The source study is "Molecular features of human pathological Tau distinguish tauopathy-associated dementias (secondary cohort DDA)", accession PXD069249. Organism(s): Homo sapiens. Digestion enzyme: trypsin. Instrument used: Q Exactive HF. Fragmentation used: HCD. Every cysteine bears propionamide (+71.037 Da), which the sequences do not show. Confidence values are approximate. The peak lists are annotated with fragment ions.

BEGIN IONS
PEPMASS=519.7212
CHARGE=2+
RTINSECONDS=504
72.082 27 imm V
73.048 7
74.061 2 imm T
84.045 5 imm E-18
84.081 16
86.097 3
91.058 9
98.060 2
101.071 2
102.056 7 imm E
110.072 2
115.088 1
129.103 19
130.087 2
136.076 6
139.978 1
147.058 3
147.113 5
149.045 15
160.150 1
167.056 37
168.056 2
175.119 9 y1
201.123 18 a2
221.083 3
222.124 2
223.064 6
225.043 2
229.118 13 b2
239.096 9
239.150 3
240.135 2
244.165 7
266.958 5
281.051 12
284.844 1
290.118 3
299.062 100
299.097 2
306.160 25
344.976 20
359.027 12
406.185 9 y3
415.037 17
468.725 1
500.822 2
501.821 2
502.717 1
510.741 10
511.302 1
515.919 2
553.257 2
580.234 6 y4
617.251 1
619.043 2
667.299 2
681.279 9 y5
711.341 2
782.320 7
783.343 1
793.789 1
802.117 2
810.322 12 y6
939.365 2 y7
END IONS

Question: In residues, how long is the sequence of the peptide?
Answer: Peptide length = 8 residues.

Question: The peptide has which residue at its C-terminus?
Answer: Arginine, symbol R.

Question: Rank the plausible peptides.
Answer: VEETCGCR (confidence 0.99)

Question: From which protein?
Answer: von Willebrand factor (VWF, P04275), residues 1936 to 1943.

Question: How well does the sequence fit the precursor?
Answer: The theoretical value, m/z 519.7208, yields a relative error of +0.8 ppm.

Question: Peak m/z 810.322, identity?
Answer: For m/z 810.322, the assignment is y6: the last 6 residues (ETCGCR), charge 1+.

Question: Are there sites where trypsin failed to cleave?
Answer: The peptide contains none.